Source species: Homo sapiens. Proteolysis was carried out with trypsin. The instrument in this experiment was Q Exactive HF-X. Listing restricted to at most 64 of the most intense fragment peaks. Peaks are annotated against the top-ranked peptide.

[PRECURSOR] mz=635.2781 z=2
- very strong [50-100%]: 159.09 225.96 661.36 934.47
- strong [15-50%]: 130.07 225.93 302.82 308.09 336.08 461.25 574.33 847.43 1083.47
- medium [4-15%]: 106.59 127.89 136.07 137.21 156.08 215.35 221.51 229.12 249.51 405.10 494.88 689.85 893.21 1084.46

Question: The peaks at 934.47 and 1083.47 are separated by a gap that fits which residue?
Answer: Delta = 149.00; match: cysteine (C) with methylthio (MMTS) blocking (residue mass 149.00).

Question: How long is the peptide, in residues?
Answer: Residue count: 10.

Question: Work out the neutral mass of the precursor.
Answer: 1268.542 Da [(m/z − 1.00728) × 2].

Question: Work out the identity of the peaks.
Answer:
159.09: imm. W
308.09: a2
336.08: b2
405.10: b3-H2O
461.25: y4
574.33: y5
661.36: y6
847.43: y7
934.47: y8
1083.47: y9

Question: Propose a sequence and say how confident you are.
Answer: WC[Methylthio]SWSLSQAR
Match probability: 99%

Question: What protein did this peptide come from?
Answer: Amino acid transporter heavy chain SLC3A2 (SLC3A2, P08195), residues 430 to 439.